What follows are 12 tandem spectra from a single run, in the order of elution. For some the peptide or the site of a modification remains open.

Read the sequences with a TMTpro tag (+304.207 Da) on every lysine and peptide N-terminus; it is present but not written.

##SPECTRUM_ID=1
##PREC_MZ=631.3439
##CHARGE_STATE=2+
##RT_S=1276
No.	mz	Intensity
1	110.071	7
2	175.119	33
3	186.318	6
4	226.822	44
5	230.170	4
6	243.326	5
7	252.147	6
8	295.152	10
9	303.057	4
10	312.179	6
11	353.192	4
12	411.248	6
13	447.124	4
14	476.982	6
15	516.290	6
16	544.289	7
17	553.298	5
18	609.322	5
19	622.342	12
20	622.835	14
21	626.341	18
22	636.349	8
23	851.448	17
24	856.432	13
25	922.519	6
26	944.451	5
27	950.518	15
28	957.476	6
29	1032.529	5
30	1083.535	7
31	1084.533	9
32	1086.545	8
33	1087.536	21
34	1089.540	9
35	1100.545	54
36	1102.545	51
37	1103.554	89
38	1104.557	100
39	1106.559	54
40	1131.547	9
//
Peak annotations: 175.119: y1, 312.179: y2, 411.248: y3, 626.341: y5, 856.432: y7, 636.349: b3, 851.448: b5, 950.518: b6, 544.289: b7++, 295.152: y2-NH3, 609.322: y5-NH3, 922.519: a6, 622.342: prec-H2O++, 622.835: prec-NH3++, 110.071: imm. H
Sequence: TTESQVHR - secure, 99%
Bond coverage: 5 of 7
Stretches of unproven order: T2-E3, S4-Q5

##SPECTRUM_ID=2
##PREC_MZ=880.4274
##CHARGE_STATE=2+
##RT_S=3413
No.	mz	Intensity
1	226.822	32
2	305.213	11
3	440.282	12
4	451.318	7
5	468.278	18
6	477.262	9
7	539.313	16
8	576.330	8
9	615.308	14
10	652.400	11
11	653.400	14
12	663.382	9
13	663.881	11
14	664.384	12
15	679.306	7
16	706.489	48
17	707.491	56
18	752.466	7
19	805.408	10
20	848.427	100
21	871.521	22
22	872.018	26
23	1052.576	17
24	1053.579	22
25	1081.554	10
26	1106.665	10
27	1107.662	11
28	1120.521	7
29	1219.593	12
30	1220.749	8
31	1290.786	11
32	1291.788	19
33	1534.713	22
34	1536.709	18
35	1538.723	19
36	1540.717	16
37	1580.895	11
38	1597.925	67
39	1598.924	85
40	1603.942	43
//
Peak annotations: 679.306: y5, 477.262: b2, 576.330: b3, 1081.554: b7, 615.308: y5-CH4SO, 1120.521: y9-CH4SO, 1219.593: y10-CH4SO, 848.427: prec-CH4SO++, 305.213: intact tag
Sequence: GDVLNYDEVM(ox)ER - probable, 90%
Bond coverage: 3 of 11
Stretches of unproven order: G1-D2, L4-D7, E8-R12

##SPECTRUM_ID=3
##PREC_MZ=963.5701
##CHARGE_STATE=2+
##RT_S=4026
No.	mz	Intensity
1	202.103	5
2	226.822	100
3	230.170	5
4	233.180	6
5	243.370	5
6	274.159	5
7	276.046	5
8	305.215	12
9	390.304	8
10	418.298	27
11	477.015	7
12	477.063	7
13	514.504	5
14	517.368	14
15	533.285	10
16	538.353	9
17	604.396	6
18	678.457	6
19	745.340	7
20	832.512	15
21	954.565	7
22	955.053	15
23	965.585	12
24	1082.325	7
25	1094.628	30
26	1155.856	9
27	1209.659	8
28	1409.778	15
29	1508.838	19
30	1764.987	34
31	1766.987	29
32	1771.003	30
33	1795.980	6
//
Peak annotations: 533.285: y4, 965.585: y5, 1094.628: y6, 1209.659: y7, 1409.778: y9, 1508.838: y10, 418.298: b1, 517.368: b2, 604.396: b3, 832.512: b5, 390.304: a1, 954.565: prec-H2O++, 955.053: prec-NH3++, 305.215: intact tag
Sequence: LVSIDEKPNFR - secure, 99%
Bond coverage: 7 of 10
Stretches of unproven order: P8-R11

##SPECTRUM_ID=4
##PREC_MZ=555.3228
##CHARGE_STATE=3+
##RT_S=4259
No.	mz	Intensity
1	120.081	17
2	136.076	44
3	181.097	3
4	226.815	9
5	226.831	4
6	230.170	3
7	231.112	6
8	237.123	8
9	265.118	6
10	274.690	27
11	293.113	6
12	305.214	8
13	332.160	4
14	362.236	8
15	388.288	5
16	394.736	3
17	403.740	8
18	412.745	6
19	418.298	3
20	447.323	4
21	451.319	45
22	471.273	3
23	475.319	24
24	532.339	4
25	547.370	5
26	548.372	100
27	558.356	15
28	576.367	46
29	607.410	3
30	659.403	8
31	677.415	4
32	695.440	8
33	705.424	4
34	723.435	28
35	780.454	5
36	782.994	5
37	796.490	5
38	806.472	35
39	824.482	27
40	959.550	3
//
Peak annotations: 451.319: y1, 548.372: y2, 274.690: y2++, 677.415: y3, 362.236: b1, 475.319: b2, 576.367: b3, 723.435: b4, 824.482: b5, 659.403: y3-H2O, 558.356: b3-H2O, 705.424: b4-H2O, 806.472: b5-H2O, 447.323: a2, 695.440: a4, 796.490: a5, 237.123: TY-CO internal, 265.118: TY internal, 293.113: YE internal, 120.081: imm. F, 136.076: imm. Y, 305.214: intact tag
Sequence: GLTFTYEPK - secure, 99%
Bond coverage: 8 of 8
Stretches of unproven order: none

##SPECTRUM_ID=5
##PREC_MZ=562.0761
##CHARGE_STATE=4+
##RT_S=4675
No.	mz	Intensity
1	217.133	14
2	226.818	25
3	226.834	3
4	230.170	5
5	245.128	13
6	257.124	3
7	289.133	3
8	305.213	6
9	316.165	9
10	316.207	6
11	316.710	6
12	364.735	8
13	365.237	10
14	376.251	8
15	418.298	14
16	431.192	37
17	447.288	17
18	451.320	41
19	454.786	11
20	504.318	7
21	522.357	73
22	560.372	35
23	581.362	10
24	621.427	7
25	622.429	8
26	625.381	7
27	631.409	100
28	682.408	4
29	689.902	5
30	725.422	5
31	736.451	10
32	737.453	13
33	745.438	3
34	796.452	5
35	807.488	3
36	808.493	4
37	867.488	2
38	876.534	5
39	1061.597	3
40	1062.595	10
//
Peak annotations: 454.786: y5++, 504.318: y6++, 625.381: y8++, 689.902: y9++, 725.422: y10++, 418.298: b1, 581.362: b2, 682.408: b3, 796.452: b4, 867.488: b5, 305.213: intact tag
Sequence: IYTNAEELVGKPFR - probable, 90%
Bond coverage: 8 of 13
Stretches of unproven order: E7-L8, G10-R14
Probably co-isolated: AALAPFADVAK, charge 3, m/z 561.34; its peaks: 447.288: b2, 451.320: y1, 522.357: y2, 560.372: b3, 621.427: y3, 631.409: b4, 736.451: y4, 807.488: y5, 1061.597: b8

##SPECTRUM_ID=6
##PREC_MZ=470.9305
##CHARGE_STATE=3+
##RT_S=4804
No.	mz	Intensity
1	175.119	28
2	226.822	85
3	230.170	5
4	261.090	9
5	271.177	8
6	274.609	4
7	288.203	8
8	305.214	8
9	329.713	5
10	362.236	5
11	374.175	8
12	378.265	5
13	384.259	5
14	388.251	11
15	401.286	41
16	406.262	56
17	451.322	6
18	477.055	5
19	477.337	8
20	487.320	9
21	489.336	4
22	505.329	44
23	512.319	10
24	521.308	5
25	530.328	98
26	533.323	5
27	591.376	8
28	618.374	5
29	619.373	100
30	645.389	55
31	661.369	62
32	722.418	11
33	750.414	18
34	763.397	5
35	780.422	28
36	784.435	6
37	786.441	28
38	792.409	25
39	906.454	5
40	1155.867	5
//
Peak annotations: 175.119: y1, 288.203: y2, 401.286: y3, 530.328: y4, 661.369: y5, 792.409: y6, 906.454: y7, 406.262: b1, 505.329: b2, 619.373: b3, 750.414: b4, 271.177: y2-NH3, 384.259: y3-NH3, 512.319: y4-H2O, 487.320: b2-H2O, 378.265: a1, 477.337: a2, 591.376: a3, 722.418: a4, 261.090: ME internal, 374.175: MEL internal, 305.214: intact tag
Sequence: TVNMMELIR - secure, 99%
Bond coverage: 8 of 8
Stretches of unproven order: none

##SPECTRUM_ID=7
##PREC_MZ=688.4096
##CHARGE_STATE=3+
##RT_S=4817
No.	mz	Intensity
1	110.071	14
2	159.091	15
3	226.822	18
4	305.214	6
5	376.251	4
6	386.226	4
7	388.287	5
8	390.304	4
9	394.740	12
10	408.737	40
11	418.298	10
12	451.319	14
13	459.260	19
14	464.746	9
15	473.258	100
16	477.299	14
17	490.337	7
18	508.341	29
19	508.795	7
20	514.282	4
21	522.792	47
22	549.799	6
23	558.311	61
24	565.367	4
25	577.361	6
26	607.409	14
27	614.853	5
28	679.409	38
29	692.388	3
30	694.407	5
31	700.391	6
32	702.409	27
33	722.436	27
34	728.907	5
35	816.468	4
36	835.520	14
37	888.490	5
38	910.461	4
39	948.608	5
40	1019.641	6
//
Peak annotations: 451.319: y1, 508.341: y2, 607.409: y3, 722.436: y4, 835.520: y5, 948.608: y6, 1019.641: y7, 418.298: b1, 565.367: b2, 679.409: b3, 816.468: b4, 408.737: b4++, 473.258: b5++, 522.792: b6++, 558.311: b7++, 614.853: b8++, 728.907: b10++, 464.746: b5-NH3++, 514.282: b6-NH3++, 549.799: b7-NH3++, 390.304: a1, 110.071: imm. H, 305.214: intact tag
Sequence: IFNHEVALIDVGK - secure, 99%
Bond coverage: 12 of 12
Stretches of unproven order: none

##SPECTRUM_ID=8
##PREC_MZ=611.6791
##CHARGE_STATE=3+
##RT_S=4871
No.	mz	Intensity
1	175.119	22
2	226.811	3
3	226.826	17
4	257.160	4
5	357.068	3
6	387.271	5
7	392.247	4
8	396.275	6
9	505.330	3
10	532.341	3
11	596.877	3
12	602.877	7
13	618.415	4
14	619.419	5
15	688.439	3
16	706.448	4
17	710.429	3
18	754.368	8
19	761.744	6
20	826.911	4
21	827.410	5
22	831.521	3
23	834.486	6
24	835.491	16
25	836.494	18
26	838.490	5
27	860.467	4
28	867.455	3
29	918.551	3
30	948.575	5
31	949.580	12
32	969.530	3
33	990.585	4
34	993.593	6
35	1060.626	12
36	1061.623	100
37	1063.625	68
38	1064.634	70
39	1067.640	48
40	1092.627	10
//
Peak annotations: 175.119: y1, 532.341: b2, 860.467: b5, 257.160: y2-NH3
Sequence: NLAEQLGMSITPVR - uncertain, 60%

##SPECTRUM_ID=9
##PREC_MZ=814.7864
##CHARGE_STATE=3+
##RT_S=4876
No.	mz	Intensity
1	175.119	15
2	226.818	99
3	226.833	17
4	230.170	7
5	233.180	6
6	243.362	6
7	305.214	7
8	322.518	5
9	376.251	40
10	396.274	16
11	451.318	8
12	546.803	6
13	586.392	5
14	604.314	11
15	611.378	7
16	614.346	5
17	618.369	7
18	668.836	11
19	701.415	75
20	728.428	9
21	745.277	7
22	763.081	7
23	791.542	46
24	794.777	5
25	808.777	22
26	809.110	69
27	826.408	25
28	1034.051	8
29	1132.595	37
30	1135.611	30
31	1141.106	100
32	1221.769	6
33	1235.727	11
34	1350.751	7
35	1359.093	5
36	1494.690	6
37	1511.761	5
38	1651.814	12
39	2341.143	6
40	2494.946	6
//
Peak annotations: 175.119: y1, 791.542: y4, 396.274: y4++, 1235.727: y8, 618.369: y8++, 1350.751: y9, 1034.051: y15++, 376.251: b1, 546.803: b7++, 604.314: b8++, 668.836: b9++, 1651.814: b12, 826.408: b12++, 808.777: prec-H2O+++, 809.110: prec-NH3+++, 305.214: intact tag
Sequence: AMLANMRDELSDALKR - probable, 90%
Bond coverage: 6 of 15
Stretches of unproven order: M2-R7, L10-D12, A13-K15

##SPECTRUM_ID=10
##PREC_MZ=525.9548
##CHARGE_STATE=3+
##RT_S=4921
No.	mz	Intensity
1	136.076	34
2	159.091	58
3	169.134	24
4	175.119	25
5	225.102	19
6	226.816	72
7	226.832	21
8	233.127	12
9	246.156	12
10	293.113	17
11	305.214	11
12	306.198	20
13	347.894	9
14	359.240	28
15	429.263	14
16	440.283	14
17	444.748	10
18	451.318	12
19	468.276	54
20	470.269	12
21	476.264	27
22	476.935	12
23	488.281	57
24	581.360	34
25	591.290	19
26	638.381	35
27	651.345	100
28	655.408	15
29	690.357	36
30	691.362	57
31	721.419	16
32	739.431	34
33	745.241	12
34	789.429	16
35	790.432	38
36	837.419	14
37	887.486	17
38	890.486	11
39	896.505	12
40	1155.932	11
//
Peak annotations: 175.119: y1, 246.156: y2, 359.240: y3, 488.281: y4, 651.345: y5, 837.419: y6, 468.276: b1, 581.360: b2, 638.381: b3, 739.431: b4, 470.269: y4-H2O, 721.419: b4-H2O, 440.283: a1, 293.113: YE internal, 136.076: imm. Y, 159.091: imm. W, 305.214: intact tag
Sequence: YLGTWYEIAR - secure, 99%
Bond coverage: 9 of 9
Stretches of unproven order: none

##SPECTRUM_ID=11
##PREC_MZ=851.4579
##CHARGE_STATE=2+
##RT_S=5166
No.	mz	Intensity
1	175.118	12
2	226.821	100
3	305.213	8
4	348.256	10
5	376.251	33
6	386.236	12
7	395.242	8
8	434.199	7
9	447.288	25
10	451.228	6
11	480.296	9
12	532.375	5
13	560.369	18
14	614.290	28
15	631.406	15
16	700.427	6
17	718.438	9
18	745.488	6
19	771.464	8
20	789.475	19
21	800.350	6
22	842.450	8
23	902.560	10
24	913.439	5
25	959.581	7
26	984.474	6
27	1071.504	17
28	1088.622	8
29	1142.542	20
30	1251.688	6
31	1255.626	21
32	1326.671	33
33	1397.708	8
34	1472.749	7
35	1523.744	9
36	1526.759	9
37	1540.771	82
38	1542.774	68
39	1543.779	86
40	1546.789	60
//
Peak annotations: 175.118: y1, 451.228: y3, 614.290: y4, 800.350: y6, 913.439: y7, 984.474: y8, 1071.504: y9, 1142.542: y10, 1255.626: y11, 1326.671: y12, 376.251: b1, 447.288: b2, 560.369: b3, 631.406: b4, 718.438: b5, 789.475: b6, 902.560: b7, 959.581: b8, 1088.622: b9, 1251.688: b10, 434.199: y3-NH3, 700.427: b5-H2O, 771.464: b6-H2O, 348.256: a1, 532.375: a3, 842.450: prec-H2O++, 305.213: intact tag
Sequence: AALASALGEYFER - secure, 99%
Bond coverage: 11 of 12
Stretches of unproven order: F11-E12

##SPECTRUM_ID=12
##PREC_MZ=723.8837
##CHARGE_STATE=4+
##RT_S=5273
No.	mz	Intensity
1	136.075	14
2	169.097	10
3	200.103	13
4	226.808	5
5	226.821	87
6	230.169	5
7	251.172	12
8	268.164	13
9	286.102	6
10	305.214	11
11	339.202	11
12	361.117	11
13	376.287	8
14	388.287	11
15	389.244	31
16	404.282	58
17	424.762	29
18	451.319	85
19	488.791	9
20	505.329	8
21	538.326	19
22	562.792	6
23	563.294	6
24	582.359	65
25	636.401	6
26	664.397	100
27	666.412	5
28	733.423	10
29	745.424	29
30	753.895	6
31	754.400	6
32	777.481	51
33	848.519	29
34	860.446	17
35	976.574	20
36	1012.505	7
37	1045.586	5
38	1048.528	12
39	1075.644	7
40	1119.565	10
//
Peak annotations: 451.319: y1, 582.359: y2, 745.424: y3, 860.446: y4, 1048.528: y6, 1119.565: y7, 404.282: b1, 664.397: b3, 777.481: b4, 848.519: b5, 976.574: b6, 1075.644: b7, 376.287: a1, 636.401: a3, 169.097: AP internal, 200.103: AQ internal, 268.164: PAV internal, 339.202: APAV internal, 361.117: MND internal, 136.075: imm. Y, 305.214: intact tag
Sequence: VPYIAQVMNDAPAVASTDYMK - secure, 99%
Bond coverage: 12 of 20
Stretches of unproven order: P2-Y3, M8-V14, S16-T17

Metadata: Proteins were digested with trypsin. MS used: Orbitrap Fusion Lumos.